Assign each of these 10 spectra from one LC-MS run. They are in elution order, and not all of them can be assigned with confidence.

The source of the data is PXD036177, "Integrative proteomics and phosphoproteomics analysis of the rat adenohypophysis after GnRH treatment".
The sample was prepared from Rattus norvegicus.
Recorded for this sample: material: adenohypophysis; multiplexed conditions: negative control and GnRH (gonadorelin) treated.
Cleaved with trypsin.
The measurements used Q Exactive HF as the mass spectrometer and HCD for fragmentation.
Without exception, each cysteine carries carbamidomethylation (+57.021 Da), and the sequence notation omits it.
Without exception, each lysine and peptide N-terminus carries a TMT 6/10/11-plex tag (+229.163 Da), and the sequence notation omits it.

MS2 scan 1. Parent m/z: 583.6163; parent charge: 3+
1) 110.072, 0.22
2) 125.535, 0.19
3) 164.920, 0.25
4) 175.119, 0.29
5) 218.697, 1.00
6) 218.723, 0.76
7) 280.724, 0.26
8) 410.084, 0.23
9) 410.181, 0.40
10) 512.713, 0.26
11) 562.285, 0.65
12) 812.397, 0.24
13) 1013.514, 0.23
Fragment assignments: none made
Leading candidate: no confident match
Neutral mass: 1747.827 Da

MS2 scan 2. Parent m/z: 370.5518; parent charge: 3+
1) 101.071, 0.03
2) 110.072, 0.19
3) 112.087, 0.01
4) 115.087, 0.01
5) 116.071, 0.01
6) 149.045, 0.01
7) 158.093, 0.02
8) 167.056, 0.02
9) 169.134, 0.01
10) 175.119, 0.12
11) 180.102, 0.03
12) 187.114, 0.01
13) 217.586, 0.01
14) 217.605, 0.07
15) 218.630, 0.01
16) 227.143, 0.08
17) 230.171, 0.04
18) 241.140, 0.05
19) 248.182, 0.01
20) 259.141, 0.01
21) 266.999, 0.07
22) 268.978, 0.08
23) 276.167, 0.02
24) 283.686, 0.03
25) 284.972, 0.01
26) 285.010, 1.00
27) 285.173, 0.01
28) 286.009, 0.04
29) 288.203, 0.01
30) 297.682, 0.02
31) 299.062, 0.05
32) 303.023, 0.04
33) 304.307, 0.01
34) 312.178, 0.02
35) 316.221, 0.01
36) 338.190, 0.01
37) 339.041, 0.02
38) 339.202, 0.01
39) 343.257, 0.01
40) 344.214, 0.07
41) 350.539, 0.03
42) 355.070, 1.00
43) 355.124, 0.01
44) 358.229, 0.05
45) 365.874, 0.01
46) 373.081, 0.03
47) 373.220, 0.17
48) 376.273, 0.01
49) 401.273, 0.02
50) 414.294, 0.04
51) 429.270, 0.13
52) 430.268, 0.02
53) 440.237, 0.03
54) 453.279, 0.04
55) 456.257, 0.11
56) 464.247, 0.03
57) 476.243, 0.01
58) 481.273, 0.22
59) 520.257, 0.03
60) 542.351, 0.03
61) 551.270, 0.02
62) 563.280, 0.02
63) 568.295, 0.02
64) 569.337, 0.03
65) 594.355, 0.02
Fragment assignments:
101.071  immonium Q
110.072  immonium H
112.087  immonium R-NH3
158.093  y1-NH3
175.119  y1
230.171  tag ion
312.178  y2
358.229  b2
401.273  a3
429.270  b3
440.237  y3
542.351  b4
551.270  y4-NH3
568.295  y4
Leading candidate: GAALQQHR (confidence 90%)
Elemental formula: C44[13C]4H81N16[15N]O13
Explained intensity: 17%
From protein: Zinc finger protein 346 (Zfp346, A0A0G2K7Z1)
Protein positions: 171-178
Protein's organism: Rattus norvegicus
Neutral mass: 1108.634 Da

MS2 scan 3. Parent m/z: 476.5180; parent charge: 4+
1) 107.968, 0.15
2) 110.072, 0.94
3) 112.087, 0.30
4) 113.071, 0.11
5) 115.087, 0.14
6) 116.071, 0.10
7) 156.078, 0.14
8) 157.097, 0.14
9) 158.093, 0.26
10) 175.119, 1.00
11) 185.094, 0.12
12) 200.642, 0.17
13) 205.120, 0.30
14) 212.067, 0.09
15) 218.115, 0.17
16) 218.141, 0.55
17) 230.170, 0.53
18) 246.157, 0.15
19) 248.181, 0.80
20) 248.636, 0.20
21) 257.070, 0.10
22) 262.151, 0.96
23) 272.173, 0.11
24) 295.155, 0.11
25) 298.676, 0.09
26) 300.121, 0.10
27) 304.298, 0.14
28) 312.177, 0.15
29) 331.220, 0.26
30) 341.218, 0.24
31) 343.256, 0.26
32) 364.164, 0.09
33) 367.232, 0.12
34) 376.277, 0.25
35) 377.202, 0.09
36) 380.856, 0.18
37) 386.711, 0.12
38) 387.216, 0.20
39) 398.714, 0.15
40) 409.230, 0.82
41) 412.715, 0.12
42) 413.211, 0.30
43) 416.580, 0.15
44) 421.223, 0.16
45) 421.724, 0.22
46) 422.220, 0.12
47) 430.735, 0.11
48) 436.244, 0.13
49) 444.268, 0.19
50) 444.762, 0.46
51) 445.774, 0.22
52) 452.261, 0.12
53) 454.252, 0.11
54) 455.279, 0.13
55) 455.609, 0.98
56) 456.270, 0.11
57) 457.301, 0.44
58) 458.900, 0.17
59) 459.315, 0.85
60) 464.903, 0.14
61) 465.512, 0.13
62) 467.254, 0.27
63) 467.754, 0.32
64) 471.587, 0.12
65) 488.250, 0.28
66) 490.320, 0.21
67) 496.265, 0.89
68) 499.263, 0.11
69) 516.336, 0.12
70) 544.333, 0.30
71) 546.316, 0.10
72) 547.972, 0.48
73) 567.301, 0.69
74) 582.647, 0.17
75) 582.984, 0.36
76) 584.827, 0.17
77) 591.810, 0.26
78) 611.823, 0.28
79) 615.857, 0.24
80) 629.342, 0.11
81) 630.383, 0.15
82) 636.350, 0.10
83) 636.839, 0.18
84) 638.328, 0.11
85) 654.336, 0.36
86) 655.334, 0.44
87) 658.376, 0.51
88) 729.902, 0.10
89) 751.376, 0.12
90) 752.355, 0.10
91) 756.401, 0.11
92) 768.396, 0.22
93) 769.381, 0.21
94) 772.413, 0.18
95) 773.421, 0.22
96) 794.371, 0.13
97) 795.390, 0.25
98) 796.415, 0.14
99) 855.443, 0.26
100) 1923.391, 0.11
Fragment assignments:
112.087  immonium R-NH3
158.093  y1-NH3
175.119  y1
230.170  tag ion
262.151  y2
331.220  b1
341.218  b4++
416.580  b9+++
488.250  y4
499.263  y9++
546.316  b8++
547.972  b13+++
611.823  y11++
615.857  b9-NH3++
638.328  y6-H2O
Leading candidate: TPPRPQGQRPAPESR (confidence 85%) / something else (confidence 15%)
Elemental formula: C78[13C]4H136N27[15N]O24
Explained intensity: 21%
Neutral mass: 1902.043 Da
Another precursor seems to contribute: LNSNNSASPHR, charge 3, m/z 475.92; its peaks: y2 312.177, y3 409.230, b2 457.301, y4 496.265, b3 544.333, y5 567.301, y6 654.336, b4 658.376

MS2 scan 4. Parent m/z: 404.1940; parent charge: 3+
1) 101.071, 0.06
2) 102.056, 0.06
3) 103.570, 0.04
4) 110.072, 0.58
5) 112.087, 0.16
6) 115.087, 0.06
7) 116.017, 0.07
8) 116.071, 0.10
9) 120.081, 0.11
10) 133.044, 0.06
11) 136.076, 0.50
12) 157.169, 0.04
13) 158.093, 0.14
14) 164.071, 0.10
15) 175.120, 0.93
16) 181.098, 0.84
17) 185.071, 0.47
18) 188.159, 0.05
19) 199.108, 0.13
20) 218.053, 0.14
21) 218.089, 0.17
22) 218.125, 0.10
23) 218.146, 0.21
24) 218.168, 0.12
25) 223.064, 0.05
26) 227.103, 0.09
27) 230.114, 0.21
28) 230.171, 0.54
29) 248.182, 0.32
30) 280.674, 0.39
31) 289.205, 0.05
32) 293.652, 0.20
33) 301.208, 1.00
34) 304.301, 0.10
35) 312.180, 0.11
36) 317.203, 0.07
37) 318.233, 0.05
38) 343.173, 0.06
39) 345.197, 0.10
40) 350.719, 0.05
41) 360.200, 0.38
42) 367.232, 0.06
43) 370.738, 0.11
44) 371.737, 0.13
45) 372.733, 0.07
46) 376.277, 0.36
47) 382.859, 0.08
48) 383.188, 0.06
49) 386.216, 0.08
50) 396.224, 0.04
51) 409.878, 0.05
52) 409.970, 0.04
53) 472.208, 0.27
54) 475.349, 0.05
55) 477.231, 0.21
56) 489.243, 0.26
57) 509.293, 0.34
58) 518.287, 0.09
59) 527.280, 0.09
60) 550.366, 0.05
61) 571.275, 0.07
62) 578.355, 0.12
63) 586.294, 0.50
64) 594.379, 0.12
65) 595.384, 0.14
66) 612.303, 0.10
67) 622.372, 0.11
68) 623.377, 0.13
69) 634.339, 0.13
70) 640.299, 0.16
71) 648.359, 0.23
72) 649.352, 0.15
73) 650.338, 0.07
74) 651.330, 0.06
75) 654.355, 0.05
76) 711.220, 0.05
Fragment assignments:
110.072  immonium H
112.087  immonium R-NH3
133.044  immonium C(cam)
136.076  immonium Y
158.093  y1-NH3
175.120  y1
230.171  tag ion
289.205  a1
312.180  y2
317.203  b1
472.208  y3
477.231  b2
571.275  y4
612.303  a3
640.299  b3
Leading candidate: SCYVCHR (confidence 85%) / something else (confidence 15%)
Elemental formula: C47[13C]4H80N15[15N]O14S2
Explained intensity: 29%
From protein: Poly [ADP-ribose] polymerase (Tnks, A0ABK0LGN7)
Protein positions: 1231-1237
Protein's organism: Rattus norvegicus
Neutral mass: 1209.560 Da

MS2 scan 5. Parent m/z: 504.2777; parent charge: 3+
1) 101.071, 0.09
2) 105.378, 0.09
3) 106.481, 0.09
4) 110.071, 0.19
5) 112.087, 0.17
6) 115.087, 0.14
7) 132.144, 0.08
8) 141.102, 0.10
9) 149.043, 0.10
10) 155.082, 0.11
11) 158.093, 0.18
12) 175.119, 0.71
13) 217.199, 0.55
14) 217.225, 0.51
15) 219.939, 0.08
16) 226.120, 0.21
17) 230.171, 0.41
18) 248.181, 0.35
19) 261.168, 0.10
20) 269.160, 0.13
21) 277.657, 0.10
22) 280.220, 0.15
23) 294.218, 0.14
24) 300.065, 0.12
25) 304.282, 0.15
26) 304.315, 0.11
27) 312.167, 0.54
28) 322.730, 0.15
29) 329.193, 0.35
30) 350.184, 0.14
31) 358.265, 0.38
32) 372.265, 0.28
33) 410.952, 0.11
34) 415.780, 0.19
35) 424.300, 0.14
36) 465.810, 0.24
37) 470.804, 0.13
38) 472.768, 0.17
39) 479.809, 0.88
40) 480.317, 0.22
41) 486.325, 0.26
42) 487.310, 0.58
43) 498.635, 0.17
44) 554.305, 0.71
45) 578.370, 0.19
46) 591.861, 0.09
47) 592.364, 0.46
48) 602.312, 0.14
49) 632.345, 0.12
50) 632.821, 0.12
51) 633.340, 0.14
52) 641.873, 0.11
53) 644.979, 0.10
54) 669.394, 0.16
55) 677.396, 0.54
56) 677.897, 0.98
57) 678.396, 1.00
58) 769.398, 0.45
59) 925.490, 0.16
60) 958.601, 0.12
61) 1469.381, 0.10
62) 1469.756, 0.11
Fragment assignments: none made
Leading candidate: no confident match
Neutral mass: 1509.811 Da

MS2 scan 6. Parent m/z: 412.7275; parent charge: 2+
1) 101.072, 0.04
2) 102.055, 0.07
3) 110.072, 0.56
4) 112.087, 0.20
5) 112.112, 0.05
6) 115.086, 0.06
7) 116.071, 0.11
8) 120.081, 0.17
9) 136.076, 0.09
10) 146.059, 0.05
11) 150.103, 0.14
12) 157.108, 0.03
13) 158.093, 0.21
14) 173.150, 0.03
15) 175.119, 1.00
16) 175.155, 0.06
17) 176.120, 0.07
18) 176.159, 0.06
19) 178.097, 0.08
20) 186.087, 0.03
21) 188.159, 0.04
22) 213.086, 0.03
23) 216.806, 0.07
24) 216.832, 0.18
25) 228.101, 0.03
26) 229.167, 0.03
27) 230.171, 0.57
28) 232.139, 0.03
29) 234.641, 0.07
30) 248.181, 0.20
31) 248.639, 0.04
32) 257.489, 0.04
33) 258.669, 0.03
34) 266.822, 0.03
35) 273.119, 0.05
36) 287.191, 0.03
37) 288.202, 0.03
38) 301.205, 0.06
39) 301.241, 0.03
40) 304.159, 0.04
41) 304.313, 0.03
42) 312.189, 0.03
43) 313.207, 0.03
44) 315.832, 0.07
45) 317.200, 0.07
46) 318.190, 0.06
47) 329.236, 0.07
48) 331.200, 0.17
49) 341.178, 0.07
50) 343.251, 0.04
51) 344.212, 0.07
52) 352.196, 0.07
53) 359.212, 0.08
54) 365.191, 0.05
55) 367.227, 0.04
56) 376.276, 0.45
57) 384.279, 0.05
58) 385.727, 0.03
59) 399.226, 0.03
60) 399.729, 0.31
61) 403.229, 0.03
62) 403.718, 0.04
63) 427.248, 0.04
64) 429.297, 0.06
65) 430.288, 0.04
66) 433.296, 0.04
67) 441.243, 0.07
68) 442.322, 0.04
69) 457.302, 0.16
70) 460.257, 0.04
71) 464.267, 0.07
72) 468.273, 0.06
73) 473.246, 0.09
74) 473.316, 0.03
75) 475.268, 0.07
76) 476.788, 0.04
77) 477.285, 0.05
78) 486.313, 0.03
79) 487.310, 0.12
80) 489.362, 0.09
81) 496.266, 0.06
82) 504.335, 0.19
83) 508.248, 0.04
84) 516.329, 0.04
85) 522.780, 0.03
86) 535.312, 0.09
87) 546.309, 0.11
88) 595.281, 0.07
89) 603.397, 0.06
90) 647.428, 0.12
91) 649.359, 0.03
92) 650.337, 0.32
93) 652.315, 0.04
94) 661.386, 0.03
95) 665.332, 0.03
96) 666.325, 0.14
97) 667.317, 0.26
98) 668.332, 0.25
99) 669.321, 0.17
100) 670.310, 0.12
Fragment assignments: none made
Leading candidate: no peptide assigned
Neutral mass: 823.440 Da

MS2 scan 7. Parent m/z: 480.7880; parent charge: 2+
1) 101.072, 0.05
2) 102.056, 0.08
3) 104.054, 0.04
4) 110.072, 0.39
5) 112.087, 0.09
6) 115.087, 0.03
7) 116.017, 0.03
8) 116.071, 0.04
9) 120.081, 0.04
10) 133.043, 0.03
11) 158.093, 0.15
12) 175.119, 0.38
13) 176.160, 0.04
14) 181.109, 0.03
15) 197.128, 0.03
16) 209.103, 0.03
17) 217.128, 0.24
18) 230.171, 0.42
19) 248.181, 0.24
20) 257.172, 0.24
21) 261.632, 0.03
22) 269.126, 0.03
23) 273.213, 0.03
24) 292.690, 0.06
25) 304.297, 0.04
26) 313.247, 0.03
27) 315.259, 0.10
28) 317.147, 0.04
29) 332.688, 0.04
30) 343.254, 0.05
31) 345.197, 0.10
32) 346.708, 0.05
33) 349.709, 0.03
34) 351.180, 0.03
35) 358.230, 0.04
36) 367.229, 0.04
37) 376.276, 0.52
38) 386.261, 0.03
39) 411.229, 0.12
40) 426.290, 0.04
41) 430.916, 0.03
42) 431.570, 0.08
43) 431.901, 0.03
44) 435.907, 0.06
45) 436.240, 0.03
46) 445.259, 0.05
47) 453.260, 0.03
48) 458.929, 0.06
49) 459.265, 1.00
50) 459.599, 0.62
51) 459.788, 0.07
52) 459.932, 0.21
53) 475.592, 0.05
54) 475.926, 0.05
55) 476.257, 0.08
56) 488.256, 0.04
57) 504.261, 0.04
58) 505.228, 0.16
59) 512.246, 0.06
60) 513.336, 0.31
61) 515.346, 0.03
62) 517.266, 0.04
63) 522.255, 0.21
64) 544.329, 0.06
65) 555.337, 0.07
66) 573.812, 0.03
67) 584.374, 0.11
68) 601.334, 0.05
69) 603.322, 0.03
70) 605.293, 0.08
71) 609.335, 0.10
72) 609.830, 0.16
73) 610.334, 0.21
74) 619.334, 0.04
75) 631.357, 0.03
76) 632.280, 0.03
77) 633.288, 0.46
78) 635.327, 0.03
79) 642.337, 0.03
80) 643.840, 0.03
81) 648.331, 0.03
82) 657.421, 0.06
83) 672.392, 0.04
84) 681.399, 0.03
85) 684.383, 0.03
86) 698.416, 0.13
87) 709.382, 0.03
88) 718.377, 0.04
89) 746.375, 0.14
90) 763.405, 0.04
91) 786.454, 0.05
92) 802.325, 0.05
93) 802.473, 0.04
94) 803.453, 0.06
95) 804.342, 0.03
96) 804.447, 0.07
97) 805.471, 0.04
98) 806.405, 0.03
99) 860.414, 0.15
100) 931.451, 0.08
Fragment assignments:
102.056  immonium E
112.087  immonium R-NH3
158.093  y1-NH3
175.119  y1
230.171  tag ion
273.213  a1
358.230  b2
445.259  b3
544.329  b4
657.421  b5
786.454  b6
Leading candidate: AGSVLER (confidence 60%) / something else (confidence 40%)
Neutral mass: 959.561 Da

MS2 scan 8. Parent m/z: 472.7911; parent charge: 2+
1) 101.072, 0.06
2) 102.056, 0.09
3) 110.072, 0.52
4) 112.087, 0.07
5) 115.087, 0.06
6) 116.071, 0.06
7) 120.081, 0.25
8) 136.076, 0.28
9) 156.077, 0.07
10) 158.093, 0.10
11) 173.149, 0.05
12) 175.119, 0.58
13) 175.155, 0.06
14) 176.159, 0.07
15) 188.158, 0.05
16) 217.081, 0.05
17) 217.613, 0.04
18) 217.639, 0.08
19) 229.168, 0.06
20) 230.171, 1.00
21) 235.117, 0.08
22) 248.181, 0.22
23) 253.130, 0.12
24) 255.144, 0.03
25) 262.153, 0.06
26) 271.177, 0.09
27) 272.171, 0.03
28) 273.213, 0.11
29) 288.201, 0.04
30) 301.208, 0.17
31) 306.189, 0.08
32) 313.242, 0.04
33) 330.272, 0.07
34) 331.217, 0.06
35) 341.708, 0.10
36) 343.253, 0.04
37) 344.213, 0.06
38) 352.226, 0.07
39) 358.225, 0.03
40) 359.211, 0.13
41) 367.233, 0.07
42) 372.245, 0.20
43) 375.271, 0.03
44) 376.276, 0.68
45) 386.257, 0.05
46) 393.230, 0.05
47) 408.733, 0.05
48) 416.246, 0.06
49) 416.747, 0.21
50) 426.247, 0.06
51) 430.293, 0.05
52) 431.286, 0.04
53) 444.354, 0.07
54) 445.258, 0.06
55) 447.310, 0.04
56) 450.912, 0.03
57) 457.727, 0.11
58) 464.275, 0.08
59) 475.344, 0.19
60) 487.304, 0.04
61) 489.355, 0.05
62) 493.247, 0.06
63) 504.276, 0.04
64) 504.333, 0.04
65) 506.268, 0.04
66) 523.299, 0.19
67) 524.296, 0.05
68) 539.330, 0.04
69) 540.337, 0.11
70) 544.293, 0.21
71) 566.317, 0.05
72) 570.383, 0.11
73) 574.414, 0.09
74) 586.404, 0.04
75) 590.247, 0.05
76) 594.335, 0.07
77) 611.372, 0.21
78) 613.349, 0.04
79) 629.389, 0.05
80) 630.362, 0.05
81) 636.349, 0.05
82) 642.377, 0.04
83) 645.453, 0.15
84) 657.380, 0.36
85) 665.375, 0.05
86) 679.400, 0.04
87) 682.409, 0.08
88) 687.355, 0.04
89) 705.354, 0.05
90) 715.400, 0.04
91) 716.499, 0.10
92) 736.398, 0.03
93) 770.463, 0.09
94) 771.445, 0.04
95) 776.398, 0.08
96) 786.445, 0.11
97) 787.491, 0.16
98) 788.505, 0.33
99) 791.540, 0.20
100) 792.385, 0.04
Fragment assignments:
112.087  immonium R-NH3
158.093  y1-NH3
175.119  y1
230.171  tag ion
271.177  y2-NH3
273.213  a1
288.201  y2
301.208  b1
372.245  b2
464.275  precursor-NH3++
544.293  b4
657.380  b5
770.463  b6
Leading candidate: AAGDLLR (confidence 50%) / something else (confidence 50%)
Neutral mass: 943.568 Da
Another precursor seems to contribute: AAPAAAAAAPPGPR, charge 3, m/z 473.28; its peaks: y2 272.171, y4 426.247, y5 523.299, b4 540.337, y6 594.335, b5 611.372, y7 665.375, b6 682.409

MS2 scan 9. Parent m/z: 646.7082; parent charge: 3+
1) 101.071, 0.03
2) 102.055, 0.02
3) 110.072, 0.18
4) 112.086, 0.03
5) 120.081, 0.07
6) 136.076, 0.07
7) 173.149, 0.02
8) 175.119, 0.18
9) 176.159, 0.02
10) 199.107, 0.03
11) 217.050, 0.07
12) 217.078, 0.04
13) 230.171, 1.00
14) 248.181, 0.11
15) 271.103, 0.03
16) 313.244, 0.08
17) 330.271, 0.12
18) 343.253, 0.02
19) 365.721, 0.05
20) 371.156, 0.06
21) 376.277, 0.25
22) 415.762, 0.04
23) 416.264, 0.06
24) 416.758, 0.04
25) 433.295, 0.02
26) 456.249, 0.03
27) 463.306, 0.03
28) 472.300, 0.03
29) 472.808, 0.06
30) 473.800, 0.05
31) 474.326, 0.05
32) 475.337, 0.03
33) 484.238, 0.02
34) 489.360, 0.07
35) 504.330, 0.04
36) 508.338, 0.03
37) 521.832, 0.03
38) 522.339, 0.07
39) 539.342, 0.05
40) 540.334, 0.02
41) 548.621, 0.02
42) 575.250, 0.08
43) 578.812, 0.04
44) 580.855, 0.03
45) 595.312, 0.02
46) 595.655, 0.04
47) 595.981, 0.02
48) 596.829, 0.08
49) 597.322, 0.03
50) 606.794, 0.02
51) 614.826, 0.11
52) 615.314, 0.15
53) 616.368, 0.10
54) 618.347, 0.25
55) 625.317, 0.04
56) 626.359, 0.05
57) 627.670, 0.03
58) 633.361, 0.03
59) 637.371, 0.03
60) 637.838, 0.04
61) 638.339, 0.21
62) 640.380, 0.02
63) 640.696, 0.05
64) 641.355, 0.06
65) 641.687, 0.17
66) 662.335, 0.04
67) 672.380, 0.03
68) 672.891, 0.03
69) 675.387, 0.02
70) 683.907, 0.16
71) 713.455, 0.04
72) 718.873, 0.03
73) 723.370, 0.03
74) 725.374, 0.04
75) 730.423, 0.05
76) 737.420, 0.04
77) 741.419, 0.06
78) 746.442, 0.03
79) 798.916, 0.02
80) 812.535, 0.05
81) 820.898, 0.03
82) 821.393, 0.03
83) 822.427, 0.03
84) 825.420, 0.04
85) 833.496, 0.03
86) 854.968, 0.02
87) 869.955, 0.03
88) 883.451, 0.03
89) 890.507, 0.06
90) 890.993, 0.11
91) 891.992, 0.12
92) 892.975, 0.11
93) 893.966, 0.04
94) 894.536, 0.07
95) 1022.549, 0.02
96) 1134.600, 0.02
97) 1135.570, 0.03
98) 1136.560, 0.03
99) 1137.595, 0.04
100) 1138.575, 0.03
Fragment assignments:
101.071  immonium Q
102.055  immonium E
230.171  tag ion
376.277  y1
473.800  b4++
489.360  y2
596.829  b6++
640.696  precursor-H2O+++
725.374  b8++
Leading candidate: MKVEMDEQIK (confidence 30%) / something else (confidence 70%)
Neutral mass: 1937.103 Da

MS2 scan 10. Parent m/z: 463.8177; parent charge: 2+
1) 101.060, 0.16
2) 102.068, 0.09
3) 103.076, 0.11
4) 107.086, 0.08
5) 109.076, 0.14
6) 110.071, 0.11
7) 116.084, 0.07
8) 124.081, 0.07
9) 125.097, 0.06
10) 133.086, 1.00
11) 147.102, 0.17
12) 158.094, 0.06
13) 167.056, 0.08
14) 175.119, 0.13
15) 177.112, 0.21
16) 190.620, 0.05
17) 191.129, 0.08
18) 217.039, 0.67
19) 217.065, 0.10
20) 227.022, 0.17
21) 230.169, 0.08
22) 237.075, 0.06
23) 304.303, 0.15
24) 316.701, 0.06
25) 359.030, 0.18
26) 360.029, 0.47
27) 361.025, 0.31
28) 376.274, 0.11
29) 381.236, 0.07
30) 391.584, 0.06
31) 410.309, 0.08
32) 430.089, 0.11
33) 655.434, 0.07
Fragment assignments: none made
Leading candidate: no peptide assigned
Neutral mass: 925.621 Da